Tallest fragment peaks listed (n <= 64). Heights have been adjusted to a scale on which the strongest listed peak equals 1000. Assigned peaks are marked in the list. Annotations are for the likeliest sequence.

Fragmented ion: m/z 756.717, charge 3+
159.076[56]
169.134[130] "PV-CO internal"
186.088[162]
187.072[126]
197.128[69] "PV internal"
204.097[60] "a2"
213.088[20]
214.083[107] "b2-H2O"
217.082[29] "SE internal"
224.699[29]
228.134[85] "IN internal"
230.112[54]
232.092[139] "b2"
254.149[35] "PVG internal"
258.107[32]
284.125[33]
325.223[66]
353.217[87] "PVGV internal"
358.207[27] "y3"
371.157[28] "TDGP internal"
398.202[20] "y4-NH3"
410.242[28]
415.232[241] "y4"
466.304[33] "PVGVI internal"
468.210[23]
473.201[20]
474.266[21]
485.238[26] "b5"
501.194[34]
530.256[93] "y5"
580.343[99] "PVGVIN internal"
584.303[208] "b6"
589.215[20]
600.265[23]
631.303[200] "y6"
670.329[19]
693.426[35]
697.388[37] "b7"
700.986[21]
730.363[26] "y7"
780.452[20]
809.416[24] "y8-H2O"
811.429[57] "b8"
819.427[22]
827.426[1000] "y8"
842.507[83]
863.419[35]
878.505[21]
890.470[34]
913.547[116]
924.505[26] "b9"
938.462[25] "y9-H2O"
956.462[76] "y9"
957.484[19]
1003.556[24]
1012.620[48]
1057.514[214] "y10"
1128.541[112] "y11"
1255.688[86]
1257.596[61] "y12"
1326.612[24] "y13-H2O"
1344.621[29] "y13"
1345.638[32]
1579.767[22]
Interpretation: [Carbamidomethyl]-SSPVGVINLSEATEPVTDGPNK
Match confidence: 70%
Runners-up: other (30%)
Neutral mass: 2267.129 Da

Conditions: Species sampled: Verticillium dahliae JR2. The study tests whether the clock proteins Frq and Frh of the plant pathogenic fungus Verticillium dahliae form a complex, and whether this depends on arginine 806 of Frh. GFP pull-downs from strains expressing Frh-GFP or Frh(R806H)-GFP were compared with a wild-type control carrying free GFP, in three biological replicates. Proteolysis: trypsin. The instrument used was Q Exactive HF. Processing: isotope clusters collapsed and converted to charge 1; other peaks left as measured.